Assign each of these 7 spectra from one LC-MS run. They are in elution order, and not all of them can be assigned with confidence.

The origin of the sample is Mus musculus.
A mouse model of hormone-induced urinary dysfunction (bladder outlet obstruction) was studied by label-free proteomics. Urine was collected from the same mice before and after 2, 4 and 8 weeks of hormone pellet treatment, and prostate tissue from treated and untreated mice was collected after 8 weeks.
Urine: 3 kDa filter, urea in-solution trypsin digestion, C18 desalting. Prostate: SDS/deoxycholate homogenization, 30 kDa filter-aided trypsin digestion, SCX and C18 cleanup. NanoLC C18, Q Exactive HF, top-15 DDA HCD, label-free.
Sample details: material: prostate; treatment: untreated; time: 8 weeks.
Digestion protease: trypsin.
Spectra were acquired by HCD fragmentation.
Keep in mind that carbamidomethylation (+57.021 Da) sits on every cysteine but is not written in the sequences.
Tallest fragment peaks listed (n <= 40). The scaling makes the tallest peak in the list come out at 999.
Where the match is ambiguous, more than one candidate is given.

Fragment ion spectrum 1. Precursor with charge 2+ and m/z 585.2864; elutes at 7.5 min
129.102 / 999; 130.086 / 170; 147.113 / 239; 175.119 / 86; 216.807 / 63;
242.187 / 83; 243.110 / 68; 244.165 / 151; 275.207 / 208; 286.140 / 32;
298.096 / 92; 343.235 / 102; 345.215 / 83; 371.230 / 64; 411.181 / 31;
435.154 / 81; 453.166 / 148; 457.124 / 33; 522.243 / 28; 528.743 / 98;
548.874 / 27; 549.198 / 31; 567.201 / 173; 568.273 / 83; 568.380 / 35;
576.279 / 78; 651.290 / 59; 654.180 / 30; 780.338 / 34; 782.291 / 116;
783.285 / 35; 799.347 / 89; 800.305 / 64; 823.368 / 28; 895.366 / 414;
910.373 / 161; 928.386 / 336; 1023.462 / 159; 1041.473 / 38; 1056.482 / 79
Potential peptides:
#1 LKEEEEDKK + a sodium ion in place of a proton (+21.982 Da) (site open) | 0.90
From protein: Calreticulin (Calr, P14211)
Protein positions: 367-375
Identified fragments: 129.102 = y1-H2O; 130.086 = y1-NH3; 147.113 = y1; 242.187 = b2; 275.207 = y2; 343.235 = a3; 371.230 = b3; 528.743 = y8++; 576.279 = parent-H2O++; 651.290 = b5; 780.338 = b6; 799.347 = y6; 895.366 = b7; 910.373 = y7-H2O; 928.386 = y7; 1023.462 = b8; 1056.482 = y8

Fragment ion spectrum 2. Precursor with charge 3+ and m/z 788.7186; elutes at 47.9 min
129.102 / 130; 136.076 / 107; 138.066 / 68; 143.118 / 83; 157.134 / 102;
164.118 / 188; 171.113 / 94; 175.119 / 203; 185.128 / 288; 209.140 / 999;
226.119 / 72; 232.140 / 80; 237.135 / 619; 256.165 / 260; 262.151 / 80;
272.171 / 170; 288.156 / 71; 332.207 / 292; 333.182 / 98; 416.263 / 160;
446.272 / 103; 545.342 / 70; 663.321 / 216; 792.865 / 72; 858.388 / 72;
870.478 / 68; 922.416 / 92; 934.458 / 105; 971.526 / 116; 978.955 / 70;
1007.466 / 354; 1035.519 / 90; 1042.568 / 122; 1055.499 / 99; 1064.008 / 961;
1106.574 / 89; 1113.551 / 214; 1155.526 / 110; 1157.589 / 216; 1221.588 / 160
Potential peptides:
#1 HVIGLQM(+15.99)GSNRGASQAGMTGYGR | 0.55
#2 something else | 0.45
Identified fragments: 136.076 = Y immonium; 175.119 = y1; 209.140 = a2; 232.140 = y2; 237.135 = b2; 332.207 = b3-H2O; 922.416 = y9-H2O; 1035.519 = b10-H2O; 1055.499 = y21-H2O++; 1155.526 = y12

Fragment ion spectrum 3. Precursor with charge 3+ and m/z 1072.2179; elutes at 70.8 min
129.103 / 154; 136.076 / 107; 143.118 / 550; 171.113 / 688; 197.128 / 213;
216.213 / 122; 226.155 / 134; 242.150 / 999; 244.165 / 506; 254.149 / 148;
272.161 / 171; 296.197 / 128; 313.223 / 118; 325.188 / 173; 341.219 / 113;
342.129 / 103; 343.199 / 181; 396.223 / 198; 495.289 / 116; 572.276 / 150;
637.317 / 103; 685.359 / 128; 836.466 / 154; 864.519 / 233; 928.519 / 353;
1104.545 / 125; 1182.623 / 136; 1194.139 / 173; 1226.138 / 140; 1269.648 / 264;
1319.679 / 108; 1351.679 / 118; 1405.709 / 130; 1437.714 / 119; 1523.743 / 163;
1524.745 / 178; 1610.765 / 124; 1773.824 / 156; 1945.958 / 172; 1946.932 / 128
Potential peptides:
#1 GIAVTAYSPLGSPDRPYAKPEDPVVM(+15.99)EIPK selected as M+1 | 0.55
#2 GIAVTAYSPLGSPDRPYAKPEDP(+15.99)VVMEIPK selected as M+1 | 0.05
#3 something else | 0.40
Identified fragments (first sequence): 129.103 = y1-H2O; 136.076 = Y immonium; 143.118 = a2; 171.113 = b2; 197.128 = internal PV; 226.155 = y2-H2O; 242.150 = b3; 244.165 = y2; 254.149 = internal AVT-H2O; 272.161 = internal AVT; 296.197 = internal PVV; 313.223 = a4; 341.219 = b4; 342.129 = internal PED; 343.199 = internal AVTA; 495.289 = b6-H2O; 572.276 = internal PVVM(+15.99)E; 637.317 = internal PEDPVV; 685.359 = internal PVVM(+15.99)EI; 864.519 = y8-CH4SO; 928.519 = y8; 1194.139 = y22-CH4SO++; 1226.138 = y22++; 1269.648 = y11

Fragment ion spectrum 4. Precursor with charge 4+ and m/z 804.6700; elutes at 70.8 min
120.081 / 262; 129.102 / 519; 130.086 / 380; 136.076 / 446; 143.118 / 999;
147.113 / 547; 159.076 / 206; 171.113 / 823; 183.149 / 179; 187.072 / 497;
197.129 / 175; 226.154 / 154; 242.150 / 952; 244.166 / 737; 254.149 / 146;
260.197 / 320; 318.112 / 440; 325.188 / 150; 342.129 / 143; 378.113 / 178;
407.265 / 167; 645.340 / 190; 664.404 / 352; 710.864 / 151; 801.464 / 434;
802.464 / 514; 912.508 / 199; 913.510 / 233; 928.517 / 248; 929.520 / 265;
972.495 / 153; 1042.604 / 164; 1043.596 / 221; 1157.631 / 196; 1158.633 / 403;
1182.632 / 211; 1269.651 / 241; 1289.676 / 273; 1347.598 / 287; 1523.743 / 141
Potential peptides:
#1 GIAVTAYSPLGSPDRPYAKPEDPVVM(+15.99)EIPK selected as M+2 | 0.45
#2 GIAVTAYSPLGSPDRPYAKPEDP(+15.99)VVMEIPK selected as M+2 | 0.05
#3 something else | 0.50
Identified fragments (first sequence): 129.102 = y1-H2O; 130.086 = y1-NH3; 136.076 = Y immonium; 143.118 = a2; 147.113 = y1; 171.113 = b2; 197.129 = internal PV; 226.154 = y2-H2O; 242.150 = b3; 244.166 = y2; 342.129 = internal PED; 928.517 = y8; 929.520 = y8 iso1; 1269.651 = y11

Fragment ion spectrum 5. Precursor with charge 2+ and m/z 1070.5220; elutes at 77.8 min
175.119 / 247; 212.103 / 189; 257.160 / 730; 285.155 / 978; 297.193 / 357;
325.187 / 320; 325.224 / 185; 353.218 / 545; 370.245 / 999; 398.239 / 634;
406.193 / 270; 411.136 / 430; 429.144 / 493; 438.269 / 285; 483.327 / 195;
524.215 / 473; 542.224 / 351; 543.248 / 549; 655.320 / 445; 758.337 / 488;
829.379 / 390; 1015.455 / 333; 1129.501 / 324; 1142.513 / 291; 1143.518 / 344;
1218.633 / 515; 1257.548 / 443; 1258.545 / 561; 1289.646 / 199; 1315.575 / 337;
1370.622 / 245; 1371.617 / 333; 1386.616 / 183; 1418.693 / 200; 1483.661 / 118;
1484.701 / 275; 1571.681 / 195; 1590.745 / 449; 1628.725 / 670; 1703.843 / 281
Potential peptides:
#1 GGGLLIGGQAWNWASQHGSDK selected as M+1 | 0.99
Modifications: none
From protein: TRPM8 channel-associated factor 2 (Tcaf2, Q921K8)
Protein positions: 146-166
Identified fragments: 257.160 = a4; 285.155 = b4; 370.245 = a5; 398.239 = b5; 406.193 = y4; 543.248 = y5; 758.337 = y7; 829.379 = y8; 1015.455 = y9; 1129.501 = y10; 1315.575 = y11; 1386.616 = y12; 1571.681 = y14; 1628.725 = y15

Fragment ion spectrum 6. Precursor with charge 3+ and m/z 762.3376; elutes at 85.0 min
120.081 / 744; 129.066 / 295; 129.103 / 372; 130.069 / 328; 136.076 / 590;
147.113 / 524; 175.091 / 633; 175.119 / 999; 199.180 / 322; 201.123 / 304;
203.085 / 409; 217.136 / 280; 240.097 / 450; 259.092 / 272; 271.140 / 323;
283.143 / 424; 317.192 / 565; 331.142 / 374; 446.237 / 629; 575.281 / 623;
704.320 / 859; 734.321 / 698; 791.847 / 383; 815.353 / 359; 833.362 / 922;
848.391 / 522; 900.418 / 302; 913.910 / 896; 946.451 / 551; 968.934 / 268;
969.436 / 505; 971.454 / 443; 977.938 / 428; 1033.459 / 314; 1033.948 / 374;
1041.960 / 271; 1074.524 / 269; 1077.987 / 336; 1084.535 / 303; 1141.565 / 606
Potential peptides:
#1 MAQQMLDLEEQLEEEEAAR, carrying a sodium ion in place of a proton (+21.982 Da) at an undetermined site | 0.90
From protein: Myosin-11 (Myh11, O08638)
Protein positions: 948-966
Identified fragments: 175.091 = a2; 175.119 = y1; 203.085 = b2; 259.092 = internal EE; 317.192 = y3; 331.142 = b3; 446.237 = y4; 575.281 = y5; 704.320 = y6; 791.847 = y13++; 815.353 = y7-H2O; 833.362 = y7; 848.391 = y14++; 913.910 = y15++; 946.451 = y8; 968.934 = y16-H2O++; 969.436 = y16-NH3++; 977.938 = y16++; 1033.459 = y17-NH3++; 1041.960 = y17++; 1074.524 = y9

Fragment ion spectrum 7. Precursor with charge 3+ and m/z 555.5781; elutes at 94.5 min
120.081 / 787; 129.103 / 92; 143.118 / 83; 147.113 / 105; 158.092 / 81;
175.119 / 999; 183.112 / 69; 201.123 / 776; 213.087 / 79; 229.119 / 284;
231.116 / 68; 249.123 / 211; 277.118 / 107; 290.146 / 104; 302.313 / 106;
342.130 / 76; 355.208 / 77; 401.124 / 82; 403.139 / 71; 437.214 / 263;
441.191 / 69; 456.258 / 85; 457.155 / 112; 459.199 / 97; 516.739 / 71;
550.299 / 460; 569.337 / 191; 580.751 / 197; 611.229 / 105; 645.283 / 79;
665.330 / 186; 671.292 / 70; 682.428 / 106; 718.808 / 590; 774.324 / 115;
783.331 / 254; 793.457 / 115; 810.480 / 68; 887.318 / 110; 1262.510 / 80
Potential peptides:
#1 VEFEELCADLFDR with a sodium ion in place of a proton (+21.982 Da) (unlocalised) | 0.90
From protein: Hypoxia up-regulated protein 1 (Hyou1, Q9JKR6)
Protein positions: 346-358
Identified fragments: 120.081 = F immonium; 158.092 = y1-NH3; 175.119 = y1; 201.123 = a2; 229.119 = b2; 249.123 = internal EF-CO; 277.118 = internal EF; 290.146 = y2; 437.214 = y3; 550.299 = y4; 580.751 = y9++; 645.283 = y10++; 665.330 = y5; 718.808 = y11++; 774.324 = y12-H2O++; 783.331 = y12++